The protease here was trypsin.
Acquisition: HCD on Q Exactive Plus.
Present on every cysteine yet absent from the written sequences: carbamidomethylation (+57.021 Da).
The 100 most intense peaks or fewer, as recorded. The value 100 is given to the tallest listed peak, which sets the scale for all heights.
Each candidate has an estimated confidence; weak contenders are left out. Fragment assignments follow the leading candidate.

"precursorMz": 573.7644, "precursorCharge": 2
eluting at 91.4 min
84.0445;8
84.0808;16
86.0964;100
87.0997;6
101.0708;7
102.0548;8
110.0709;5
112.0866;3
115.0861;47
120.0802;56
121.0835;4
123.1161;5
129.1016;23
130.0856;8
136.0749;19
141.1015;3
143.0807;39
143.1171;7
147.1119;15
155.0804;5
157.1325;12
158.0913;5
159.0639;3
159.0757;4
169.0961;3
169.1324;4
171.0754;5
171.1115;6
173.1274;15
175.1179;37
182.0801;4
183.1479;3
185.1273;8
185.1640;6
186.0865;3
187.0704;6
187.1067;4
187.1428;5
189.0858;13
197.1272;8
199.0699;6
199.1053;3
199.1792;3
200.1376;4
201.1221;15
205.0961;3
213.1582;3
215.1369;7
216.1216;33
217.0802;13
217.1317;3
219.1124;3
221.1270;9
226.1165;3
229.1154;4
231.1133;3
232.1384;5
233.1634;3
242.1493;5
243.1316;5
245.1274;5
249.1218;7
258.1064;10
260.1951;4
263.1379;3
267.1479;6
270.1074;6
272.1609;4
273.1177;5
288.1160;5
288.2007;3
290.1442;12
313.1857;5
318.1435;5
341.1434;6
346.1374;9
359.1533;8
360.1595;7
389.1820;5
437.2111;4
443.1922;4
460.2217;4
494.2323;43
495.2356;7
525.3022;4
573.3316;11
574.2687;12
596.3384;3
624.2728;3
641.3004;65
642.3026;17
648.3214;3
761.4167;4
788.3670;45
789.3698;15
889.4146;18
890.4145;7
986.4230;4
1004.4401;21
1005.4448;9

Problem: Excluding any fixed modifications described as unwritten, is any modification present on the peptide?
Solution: Nope.

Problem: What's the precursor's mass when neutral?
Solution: M = (m/z − 1.00728) × 2 = 1145.514 Da.

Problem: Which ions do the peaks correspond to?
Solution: 175.1179 = y1, 290.1442 = y2, 437.2111 = y3, 494.2323 = y4, 641.3004 = y5, 788.3670 = y6, 889.4146 = y7, 1004.4401 = y8, 143.0807 = b2, 258.1064 = b3, 359.1533 = b4, 158.0913 = y1-NH3, 273.1177 = y2-NH3, 624.2728 = y5-NH3, 986.4230 = y8-H2O, 341.1434 = b4-H2O, 115.0861 = a2, 159.0757 = int AD-CO, 187.0704 = int AD, 189.0858 = int DT-CO, 199.0699 = int DT-H2O, 205.0961 = int FG, 217.0802 = int DT, 221.1270 = int TF-CO, 231.1133 = int TF-H2O, 249.1218 = int TF, 270.1074 = int ADT-H2O, 288.1160 = int ADT, 112.0866 = imm. R-NH3, 120.0802 = imm. F, 121.0835 = imm. F isotope, 495.2356 = y4 isotope, 642.3026 = y5 isotope, 789.3698 = y6 isotope, 890.4145 = y7 isotope, 1005.4448 = y8 isotope

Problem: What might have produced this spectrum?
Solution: AADTFFGFDR
Estimated probability: 99%
Alternative assignments: none in contention

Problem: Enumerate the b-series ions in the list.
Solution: b2, b3 and b4.